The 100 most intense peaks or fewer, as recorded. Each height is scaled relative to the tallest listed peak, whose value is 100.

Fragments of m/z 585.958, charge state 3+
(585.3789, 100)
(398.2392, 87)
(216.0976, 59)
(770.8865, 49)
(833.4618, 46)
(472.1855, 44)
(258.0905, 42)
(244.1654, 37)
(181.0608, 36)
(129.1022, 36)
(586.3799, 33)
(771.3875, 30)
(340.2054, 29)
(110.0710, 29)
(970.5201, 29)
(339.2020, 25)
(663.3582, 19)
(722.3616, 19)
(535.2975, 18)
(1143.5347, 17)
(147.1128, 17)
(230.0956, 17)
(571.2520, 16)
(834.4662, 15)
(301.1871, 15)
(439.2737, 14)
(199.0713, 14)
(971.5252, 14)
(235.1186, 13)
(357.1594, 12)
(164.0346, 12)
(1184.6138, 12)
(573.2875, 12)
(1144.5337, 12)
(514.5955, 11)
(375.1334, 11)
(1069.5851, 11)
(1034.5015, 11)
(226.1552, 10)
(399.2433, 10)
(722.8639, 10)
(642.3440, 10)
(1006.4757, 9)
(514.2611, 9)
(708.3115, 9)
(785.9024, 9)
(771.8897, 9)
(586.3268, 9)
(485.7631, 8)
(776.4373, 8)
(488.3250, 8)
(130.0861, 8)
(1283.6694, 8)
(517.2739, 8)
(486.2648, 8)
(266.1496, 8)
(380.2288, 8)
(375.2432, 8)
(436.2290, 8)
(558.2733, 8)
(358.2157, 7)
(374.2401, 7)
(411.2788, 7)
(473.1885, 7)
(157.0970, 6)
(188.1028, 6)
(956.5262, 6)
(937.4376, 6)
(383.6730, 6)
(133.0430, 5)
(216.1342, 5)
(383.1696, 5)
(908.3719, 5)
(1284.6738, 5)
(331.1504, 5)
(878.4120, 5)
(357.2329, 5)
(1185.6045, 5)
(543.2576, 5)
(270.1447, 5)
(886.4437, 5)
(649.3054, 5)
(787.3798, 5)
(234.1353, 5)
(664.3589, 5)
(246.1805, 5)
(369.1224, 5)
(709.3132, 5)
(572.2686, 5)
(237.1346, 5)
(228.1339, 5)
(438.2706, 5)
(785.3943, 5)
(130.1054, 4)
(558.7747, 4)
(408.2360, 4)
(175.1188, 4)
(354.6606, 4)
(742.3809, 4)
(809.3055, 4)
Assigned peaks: 147.11: y1; 244.17: y2; 301.19: y3; 398.24: y4; 535.30: y5; 663.36: y7; 776.44: y8; 833.46: y9; 970.52: y10; 485.76: y10 2+; 1069.59: y11; 1184.61: y12; 642.34: y13 2+; 722.36: y14 2+; 770.89: y15 2+; 514.26: y15 3+; 216.10: b2; 129.10: y1-H2O; 130.09: y1-NH3; 226.16: y2-H2O; 380.23: y4-H2O; 199.07: b2-NH3; 188.10: a2; 228.13: internal GLG; 230.10: internal PC[Carbamidomethyl]-CO; 235.12: internal HP; 237.13: internal VH; 258.09: internal PC[Carbamidomethyl]; 357.16: internal PC[Carbamidomethyl]V; 375.13: internal C[Carbamidomethyl]VD; 472.19: internal PC[Carbamidomethyl]VD; 571.25: internal PC[Carbamidomethyl]VDV; 708.31: internal PC[Carbamidomethyl]VDVH; 110.07: H immonium; 133.04: C(cam) immonium; 130.11: y1-H2O iso1; 399.24: y4 iso1; 473.19: internal PC[Carbamidomethyl]VD iso1; 486.26: y10 2+ iso1; 514.60: y15 3+ iso1; 664.36: y7 iso1; 709.31: internal PC[Carbamidomethyl]VDVH iso1; 722.86: y14 2+ iso1; 771.39: y15 2+ iso1; 771.89: y15 2+ iso2; 834.47: y9 iso1; 971.53: y10 iso1
Proposed sequence: SQPC[Carbamidomethyl]VDVHGLGAHPGPK
How sure: 99%
Not ruled out: nothing close
Modifications: carbamidomethylation on C4
Calculated monoisotopic mass: 1754.8522 Da
Bonds covered: 14 of 16
Protein's organism: Homo sapiens
Stretches of unproven order: S1-Q2, G11-A12

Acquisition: Sample from Homo sapiens. The sample: clinical group: histologically normal; time: adult; material: testis; extract: basic reversed-phase peptide fractionation; method: basic reversed-phase fractionation, LTQ Orbitrap Elite; fraction: 05. Proteins were digested with trypsin. Fragmentation | HCD.